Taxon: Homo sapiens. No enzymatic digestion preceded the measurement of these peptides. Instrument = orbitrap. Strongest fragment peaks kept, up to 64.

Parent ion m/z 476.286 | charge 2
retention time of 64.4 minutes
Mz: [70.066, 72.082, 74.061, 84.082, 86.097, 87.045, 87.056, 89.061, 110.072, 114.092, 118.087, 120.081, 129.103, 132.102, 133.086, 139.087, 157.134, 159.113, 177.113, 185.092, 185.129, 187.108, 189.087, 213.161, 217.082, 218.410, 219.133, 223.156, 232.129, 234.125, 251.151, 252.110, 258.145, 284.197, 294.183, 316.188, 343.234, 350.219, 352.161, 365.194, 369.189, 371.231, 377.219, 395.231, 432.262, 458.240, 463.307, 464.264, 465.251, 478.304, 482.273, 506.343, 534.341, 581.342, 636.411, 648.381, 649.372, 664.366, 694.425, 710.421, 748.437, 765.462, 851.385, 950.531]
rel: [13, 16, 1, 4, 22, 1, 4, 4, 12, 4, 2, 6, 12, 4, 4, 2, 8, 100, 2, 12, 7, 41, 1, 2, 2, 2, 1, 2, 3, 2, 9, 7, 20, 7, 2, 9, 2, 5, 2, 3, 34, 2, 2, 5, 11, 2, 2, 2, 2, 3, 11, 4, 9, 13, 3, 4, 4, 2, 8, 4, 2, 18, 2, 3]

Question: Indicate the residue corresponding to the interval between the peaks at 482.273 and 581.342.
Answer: For a gap of 99.069, the match is valine (V), with residue mass 99.068.

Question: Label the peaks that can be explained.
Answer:
m/z 118.087: y1
m/z 232.129: y2
m/z 369.189: y3
m/z 482.273: y4
m/z 581.342: y5
m/z 694.425: y6
m/z 765.462: y7
m/z 187.108: b2
m/z 258.145: b3
m/z 371.231: b4
m/z 352.161: y3-NH3
m/z 464.264: y4-H2O
m/z 465.251: y4-NH3
m/z 748.437: y7-NH3
m/z 159.113: a2
m/z 343.234: a4
m/z 157.134: int(AL-CO)
m/z 185.129: int(AL)
m/z 213.161: int(LV)
m/z 223.156: int(IH-CO)
m/z 251.151: int(IH)
m/z 252.110: int(HN)
m/z 284.197: int(VAL)
m/z 350.219: int(VIH)
m/z 365.194: int(IHN)
m/z 463.307: int(LVIH)
m/z 72.082: imm. V
m/z 86.097: imm. L/I
m/z 87.056: imm. N
m/z 110.072: imm. H

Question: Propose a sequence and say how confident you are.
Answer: SVALVIHNV
Conf.: 0.99
Also possible: n/a

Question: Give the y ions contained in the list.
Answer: y1, y2, y3, y4, y5, y6 and y7.

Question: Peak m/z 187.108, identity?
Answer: Peak m/z 187.108 -> b2: the first 2 residues (SV), charge 1+.

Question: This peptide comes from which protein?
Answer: Butyrophilin subfamily 2 member A2 (BTN2A2, Q8WVV5), residues 111 to 119.